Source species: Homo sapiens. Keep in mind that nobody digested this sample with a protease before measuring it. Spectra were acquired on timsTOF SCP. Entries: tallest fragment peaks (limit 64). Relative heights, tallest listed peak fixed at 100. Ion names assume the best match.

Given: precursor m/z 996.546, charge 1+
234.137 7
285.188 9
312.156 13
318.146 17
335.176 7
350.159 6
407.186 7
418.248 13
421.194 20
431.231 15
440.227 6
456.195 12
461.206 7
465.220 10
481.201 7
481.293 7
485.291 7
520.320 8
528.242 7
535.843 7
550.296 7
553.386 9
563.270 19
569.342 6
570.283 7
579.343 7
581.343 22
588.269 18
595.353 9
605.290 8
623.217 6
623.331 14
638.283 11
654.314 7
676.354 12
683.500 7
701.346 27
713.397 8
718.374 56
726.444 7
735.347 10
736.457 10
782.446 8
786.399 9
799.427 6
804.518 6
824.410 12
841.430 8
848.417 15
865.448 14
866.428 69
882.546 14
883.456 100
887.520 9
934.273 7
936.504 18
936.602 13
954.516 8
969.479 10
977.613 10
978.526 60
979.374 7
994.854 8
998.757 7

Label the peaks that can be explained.
623.331 is y(5), 786.399 is y(6) +Y, 883.456 is y(7) +P, 431.231 is b(4), 718.374 is b(6) +MR, 865.448 is b(7) +F, 866.428 is y(7)-NH3, 701.346 is b(6)-NH3, 848.417 is b(7)-NH3, 978.526 is parent-H2O, 318.146 is int PYG, 605.290 is int PYGMR

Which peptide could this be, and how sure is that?
IPYGMRFI (99%)